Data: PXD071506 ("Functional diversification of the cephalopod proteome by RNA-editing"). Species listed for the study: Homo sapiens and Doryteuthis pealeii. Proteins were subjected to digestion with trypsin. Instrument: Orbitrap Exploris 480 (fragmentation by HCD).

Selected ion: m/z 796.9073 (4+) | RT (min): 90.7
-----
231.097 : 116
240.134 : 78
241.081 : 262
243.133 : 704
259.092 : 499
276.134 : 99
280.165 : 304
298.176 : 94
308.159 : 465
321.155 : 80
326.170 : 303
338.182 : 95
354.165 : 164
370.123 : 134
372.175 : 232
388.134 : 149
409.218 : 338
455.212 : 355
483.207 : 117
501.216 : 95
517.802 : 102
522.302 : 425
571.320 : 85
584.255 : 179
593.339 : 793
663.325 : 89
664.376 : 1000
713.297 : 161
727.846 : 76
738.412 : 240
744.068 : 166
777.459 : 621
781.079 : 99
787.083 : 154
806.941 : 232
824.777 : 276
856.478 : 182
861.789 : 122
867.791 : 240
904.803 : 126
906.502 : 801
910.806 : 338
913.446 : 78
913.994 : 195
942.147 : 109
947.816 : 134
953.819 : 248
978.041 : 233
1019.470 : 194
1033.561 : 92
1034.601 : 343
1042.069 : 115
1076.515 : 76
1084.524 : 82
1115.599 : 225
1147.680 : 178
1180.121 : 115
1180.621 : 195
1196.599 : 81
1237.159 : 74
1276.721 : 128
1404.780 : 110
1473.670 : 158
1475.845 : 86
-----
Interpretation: [Gln->pyro-Glu]-QTLEEELEFQKDVHAQELKELAALAYR (almost certain, 99%)
Modifications: cyclisation to pyroglutamate on the N-terminus
Calculated monoisotopic mass: 3183.6088 Da
Precursor mass error: -2.7 ppm
Matched intensity: 88%
Bonds covered: 23 of 26
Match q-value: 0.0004
What each peak is: y2 = 338.182, y3 = 409.218, y4 = 522.302, y5 = 593.339, y6 = 664.376, y7 = 777.459, y8 = 906.502, y9 = 1034.601, y9^2 = 517.802, y10 = 1147.680, y11 = 1276.721, y12 = 1404.780, y13^2 = 738.412, y14^2 = 806.941, y15^2 = 856.478, y15^3 = 571.320, y16^2 = 913.994, y17^2 = 978.041, y18^2 = 1042.069, y19^2 = 1115.599, y19^3 = 744.068, y20^2 = 1180.121, y20^3 = 787.083, y21^3 = 824.777, y22^3 = 867.791, y23^3 = 910.806, y24^3 = 953.819, b3 = 326.170, b4 = 455.212, b5 = 584.255, b6 = 713.297, b12 = 1473.670, b17^2 = 1019.470, y2-NH3 = 321.155, y18-NH3^2 = 1033.561, b3-H2O = 308.159, a3 = 298.176, int(EE-CO) = 231.097, int(EE-H2O) = 241.081, int(LE) = 243.133, int(EE) = 259.092, int(FQ) = 276.134, int(LEE-H2O) = 354.165, int(EEE-H2O) = 370.123, int(LEE) = 372.175, int(EEE) = 388.134, int(LEEE) = 501.216, y20^2 isotope = 1180.621